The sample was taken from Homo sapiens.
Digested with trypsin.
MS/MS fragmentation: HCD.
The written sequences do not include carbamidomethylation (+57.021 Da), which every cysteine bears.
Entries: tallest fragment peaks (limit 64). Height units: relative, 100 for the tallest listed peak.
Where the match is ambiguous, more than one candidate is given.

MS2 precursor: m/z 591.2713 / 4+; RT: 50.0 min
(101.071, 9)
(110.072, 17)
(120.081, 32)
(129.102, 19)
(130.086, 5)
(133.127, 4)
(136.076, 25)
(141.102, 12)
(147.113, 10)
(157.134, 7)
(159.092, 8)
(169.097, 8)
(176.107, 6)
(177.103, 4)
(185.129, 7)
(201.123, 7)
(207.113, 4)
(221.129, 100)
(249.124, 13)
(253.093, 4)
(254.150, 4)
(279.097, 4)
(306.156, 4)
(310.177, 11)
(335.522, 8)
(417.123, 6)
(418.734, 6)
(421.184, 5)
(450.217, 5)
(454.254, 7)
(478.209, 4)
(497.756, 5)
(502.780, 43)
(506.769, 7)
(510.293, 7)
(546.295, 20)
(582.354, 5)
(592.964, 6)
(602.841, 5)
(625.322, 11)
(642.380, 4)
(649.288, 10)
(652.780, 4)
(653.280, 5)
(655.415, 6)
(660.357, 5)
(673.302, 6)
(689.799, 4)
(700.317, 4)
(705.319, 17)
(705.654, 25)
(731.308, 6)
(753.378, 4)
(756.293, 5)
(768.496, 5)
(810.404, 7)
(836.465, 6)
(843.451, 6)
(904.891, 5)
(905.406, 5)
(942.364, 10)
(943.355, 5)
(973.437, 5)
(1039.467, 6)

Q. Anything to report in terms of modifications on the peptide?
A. Negative.

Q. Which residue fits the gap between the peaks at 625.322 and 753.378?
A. Delta = 128.056; match: glutamine (Q) (residue mass 128.059).

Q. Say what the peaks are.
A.
y1 +K	147.113
y2 +Y	310.177
y4 +SL	510.293
y5 +D	625.322
y6 +Q	753.378
y7 +G	810.404
y10 +GGD	1039.467
y16^2	904.891
y17^2 +H	973.437
y17^3	649.288
y19^3 +PA	705.319
b2 +TF	249.124
y1-H2O	129.102
y1-NH3	130.086
a2	221.129
int(PA-CO)	141.102
int(PA)	169.097
int(SL)	201.123
int(HD)	253.093
int(DY)	279.097
int(PAH)	306.156
int(PAHD)	421.184
imm(Q)	101.071
imm(H)	110.072
imm(F)	120.081
imm(Y)	136.076
y19^3 13C	705.654

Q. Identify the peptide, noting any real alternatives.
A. TFPAHDYFKDTGGDGQDSLYK
Estimated confidence: 0.99
Not ruled out: n/a

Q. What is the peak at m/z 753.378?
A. m/z 753.378 is y6: the last 6 residues (QDSLYK), charge 1+.

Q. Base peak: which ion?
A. What appears at m/z 221.129 is a2, namely the first 2 residues (TF), charge 1+, minus CO.